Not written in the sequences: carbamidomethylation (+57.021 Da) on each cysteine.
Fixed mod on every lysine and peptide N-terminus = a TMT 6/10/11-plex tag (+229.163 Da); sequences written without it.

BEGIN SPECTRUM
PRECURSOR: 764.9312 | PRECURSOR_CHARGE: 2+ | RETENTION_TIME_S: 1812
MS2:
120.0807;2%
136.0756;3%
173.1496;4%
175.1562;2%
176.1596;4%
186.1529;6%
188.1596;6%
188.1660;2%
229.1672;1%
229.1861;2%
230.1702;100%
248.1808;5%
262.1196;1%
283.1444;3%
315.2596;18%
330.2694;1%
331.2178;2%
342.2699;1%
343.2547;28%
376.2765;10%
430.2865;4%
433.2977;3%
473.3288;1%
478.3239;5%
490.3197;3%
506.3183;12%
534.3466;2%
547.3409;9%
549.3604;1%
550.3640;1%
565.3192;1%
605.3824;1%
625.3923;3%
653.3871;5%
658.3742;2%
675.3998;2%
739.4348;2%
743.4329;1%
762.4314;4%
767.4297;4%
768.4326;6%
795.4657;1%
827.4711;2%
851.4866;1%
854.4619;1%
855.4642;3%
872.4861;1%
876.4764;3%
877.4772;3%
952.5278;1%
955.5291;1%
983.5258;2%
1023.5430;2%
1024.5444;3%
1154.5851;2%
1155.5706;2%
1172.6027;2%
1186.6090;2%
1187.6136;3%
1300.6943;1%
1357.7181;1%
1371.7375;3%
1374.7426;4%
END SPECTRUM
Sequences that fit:
  LYFNSQGNK: firm
Modifications: only the fixed ones
Precursor error: +1.8 ppm
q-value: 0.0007
Protein's organism: Rattus norvegicus
Interpreted peaks:
- 120.08: Imm-F
- 136.08: Imm-Y
- 230.17: whole tag
- 315.26: a1
- 343.25: b1
- 376.28: y1
- 478.32: a2
- 490.32: y2
- 506.32: b2
- 547.34: y3
- 625.39: a3
- 653.39: b3
- 658.37: y4-17
- 675.40: y4
- 739.43: a4
- 762.43: y5
- 767.43: b4
- 854.46: b5
- 876.48: y6
- 877.48: y6 iso1
- 1023.54: y7
- 1186.61: y8

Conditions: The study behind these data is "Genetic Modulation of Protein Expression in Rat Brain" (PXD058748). The material is from Rattus norvegicus. The sample: material: whole brain. The peptides result from digestion with trypsin. Precursors were fragmented using HCD; instrument: Orbitrap Fusion.